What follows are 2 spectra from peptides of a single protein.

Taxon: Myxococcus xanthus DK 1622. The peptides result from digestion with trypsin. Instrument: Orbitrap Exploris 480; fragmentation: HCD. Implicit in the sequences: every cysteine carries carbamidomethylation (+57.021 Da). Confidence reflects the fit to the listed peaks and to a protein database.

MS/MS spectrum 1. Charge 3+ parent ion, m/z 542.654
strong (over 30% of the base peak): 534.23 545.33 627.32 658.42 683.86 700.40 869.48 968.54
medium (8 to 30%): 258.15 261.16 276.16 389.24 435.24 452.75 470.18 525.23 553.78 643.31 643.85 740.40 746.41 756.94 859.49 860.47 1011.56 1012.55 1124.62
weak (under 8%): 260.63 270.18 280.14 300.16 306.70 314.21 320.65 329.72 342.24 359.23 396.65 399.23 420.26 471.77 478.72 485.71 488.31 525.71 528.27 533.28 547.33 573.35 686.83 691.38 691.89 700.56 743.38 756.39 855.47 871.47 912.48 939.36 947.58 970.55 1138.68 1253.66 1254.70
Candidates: {"LILREEDVLGVIEK": "near certain"}
Ion assignments: 276.16 = y2, 389.24 = y3, 488.31 = y4, 545.33 = y5, 658.42 = y6, 329.72 = y6(2+), 643.85 = y11(2+), 700.40 = y12(2+), 756.94 = y13(2+), 869.48 = b7, 435.24 = b7(2+), 968.54 = b8, 258.15 = y2-H2O, 691.38 = y12-H2O(2+), 691.89 = y12-NH3(2+), 270.18 = VLG internal, 399.23 = GVIE internal

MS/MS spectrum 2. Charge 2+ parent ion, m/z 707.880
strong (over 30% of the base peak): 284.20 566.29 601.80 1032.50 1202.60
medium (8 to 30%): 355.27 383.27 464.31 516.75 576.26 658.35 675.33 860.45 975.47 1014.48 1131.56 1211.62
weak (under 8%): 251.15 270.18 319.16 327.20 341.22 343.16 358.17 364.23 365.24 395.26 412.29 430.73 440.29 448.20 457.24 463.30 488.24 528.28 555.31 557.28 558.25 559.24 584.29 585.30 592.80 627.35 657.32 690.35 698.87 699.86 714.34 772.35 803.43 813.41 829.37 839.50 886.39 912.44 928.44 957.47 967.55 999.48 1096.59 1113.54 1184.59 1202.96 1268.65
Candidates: {"VIAVGN[Deamidated]GKVQEDGK": "near certain"}
Ion assignments: 319.16 = y3, 448.20 = y4, 576.26 = y5, 675.33 = y6, 803.43 = y7, 860.45 = y8, 430.73 = y8(2+), 975.47 = y9, 488.24 = y9(2+), 1032.50 = y10, 516.75 = y10(2+), 1131.56 = y11, 566.29 = y11(2+), 1202.60 = y12, 601.80 = y12(2+), 658.35 = y13(2+), 284.20 = b3, 383.27 = b4, 440.29 = b5, 555.31 = b6, 839.50 = b9, 967.55 = b10, 1096.59 = b11, 1211.62 = b12, 1268.65 = b13, 558.25 = y5-H2O, 559.24 = y5-NH3, 657.32 = y6-H2O, 957.47 = y9-H2O, 1014.48 = y10-H2O, 557.28 = y11-H2O(2+), 1184.59 = y12-H2O, 592.80 = y12-H2O(2+), 355.27 = a4, 412.29 = a5, 698.87 = precursor-H2O(2+), 341.22 = IAVG internal, 343.16 = AVGN[Deamidated] internal, 358.17 = GN[Deamidated]GK internal

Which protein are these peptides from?
Co-chaperonin GroES (groES, Q1D2S2).

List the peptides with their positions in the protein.
VIAVGNGKVQEDGK (40-53), LILREEDVLGVIEK (83-96).

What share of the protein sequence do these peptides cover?
28 of its 96 residues (29%).